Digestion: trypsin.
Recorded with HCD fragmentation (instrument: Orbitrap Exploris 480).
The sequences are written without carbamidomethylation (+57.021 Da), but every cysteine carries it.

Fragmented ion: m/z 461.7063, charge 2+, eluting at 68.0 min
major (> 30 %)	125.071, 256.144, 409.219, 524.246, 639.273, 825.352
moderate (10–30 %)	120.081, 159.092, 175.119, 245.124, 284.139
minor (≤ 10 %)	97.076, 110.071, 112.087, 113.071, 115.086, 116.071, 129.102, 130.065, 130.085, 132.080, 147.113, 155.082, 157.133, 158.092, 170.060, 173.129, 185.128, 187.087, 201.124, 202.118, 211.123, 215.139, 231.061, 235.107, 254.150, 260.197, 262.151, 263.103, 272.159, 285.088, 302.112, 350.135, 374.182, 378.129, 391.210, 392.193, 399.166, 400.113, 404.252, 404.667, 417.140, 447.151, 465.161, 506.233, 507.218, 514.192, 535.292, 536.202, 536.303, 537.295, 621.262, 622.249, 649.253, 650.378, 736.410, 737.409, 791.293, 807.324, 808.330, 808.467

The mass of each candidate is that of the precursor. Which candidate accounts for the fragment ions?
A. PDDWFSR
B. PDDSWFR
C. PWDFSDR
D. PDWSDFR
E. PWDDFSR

Chosen: E (PWDDFSR).

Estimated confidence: 0.99
Fragment ions: Imm-R-NH3 at 112.087; Imm-F at 120.081; y1-NH3 at 158.092; Imm-W at 159.092; y1 at 175.119; DD internal at 231.061; FS internal at 235.107; y2-NH3 at 245.124; a2 at 256.144; y2 at 262.151; DF internal at 263.103; b2 at 284.139; WD internal at 302.112; DFS internal at 350.135; DDF internal at 378.129; y3-H2O at 391.210; y3-NH3 at 392.193; b3 at 399.166; y6-NH3 2+ at 404.667; y3 at 409.219; WDD internal at 417.140; DDFS internal at 465.161; y4-H2O at 506.233; y4-NH3 at 507.218; b4 at 514.192; y4 at 524.246; y5-H2O at 621.262; y5-NH3 at 622.249; y5 at 639.273; y6-NH3 at 808.330; y6 at 825.352